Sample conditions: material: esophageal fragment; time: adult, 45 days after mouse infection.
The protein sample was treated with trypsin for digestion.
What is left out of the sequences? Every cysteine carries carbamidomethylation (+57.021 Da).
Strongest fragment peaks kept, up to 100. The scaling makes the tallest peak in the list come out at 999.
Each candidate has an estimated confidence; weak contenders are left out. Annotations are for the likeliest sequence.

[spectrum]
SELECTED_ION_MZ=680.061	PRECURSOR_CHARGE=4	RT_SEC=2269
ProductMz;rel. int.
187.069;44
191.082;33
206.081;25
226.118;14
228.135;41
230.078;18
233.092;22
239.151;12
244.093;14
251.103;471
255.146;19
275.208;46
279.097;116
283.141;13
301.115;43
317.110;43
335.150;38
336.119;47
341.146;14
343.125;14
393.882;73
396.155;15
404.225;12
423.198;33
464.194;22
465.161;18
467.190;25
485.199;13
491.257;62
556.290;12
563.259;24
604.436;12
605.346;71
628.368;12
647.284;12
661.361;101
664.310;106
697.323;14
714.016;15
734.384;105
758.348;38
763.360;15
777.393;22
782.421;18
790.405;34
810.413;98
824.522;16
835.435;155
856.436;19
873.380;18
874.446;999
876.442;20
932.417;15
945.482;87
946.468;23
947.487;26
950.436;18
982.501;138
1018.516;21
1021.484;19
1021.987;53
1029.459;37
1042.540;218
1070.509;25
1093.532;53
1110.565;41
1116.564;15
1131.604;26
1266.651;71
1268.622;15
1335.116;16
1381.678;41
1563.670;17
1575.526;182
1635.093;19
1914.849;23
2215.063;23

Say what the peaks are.
mz,ion
275.208,y(2) +KK
605.346,y(5) +GCI
734.384,y(6) +E
835.435,y(7) +T
982.501,y(8) +F
1110.565,y(9) +Q
1266.651,y(11) +GV
1381.678,y(12) +D
1021.484,y(18)(2+)
279.097,b(2) +DY
336.119,b(3) +G
465.161,b(4) +E
1093.532,y(9)-NH3
251.103,a(2)
301.115,GEN internal
341.146,ENP internal

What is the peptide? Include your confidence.
DYGENPPTSCSKDGVQFTEGCIKK
Reliability: 0.99
Next best: none found
Another precursor seems to contribute: DSGGPAPLTVECR/2 at m/z 679.82, with b(4) 317.110, y(2) 335.150, y(3) 464.194, b(6) 485.199, y(4) 563.259, y(5) 664.310, y(6) 777.393, y(7) 874.446, y(8) 945.482, y(9) 1042.540